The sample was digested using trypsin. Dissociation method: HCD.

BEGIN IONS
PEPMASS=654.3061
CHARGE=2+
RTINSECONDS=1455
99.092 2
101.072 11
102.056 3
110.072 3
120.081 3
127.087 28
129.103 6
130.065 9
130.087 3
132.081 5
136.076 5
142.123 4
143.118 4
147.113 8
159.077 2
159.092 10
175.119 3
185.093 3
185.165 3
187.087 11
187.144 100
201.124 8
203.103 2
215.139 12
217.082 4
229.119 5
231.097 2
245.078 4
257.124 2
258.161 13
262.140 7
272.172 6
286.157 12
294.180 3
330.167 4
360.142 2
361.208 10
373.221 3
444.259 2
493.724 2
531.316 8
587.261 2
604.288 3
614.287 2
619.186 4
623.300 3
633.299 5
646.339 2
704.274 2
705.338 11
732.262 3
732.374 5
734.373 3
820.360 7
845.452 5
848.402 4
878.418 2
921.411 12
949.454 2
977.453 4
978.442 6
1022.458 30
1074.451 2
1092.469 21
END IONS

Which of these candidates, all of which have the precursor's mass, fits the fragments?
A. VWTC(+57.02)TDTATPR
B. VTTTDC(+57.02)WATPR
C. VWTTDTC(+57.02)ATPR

Option: C; peptide: VWTTDTC(+57.02)ATPR.

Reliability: 99%
Peak labels: imm W at 159.092; y1 at 175.119; a2 at 258.161; y2 at 272.172; b2 at 286.157; y3 at 373.221; y4 at 444.259; y5-NH3 at 587.261; y5 at 604.288; y6 at 705.338; y7 at 820.360; y8 at 921.411; y9 at 1022.458
Further peaks fit a co-eluting peptide: TIDEDSDGIVDK/2 at m/z 653.80, with y1 at 147.113; b2 at 215.139; y2 at 262.140; b3 at 330.167; y3 at 361.208; y5 at 531.316; y6 at 646.339; y8 at 848.402; y10 at 1092.469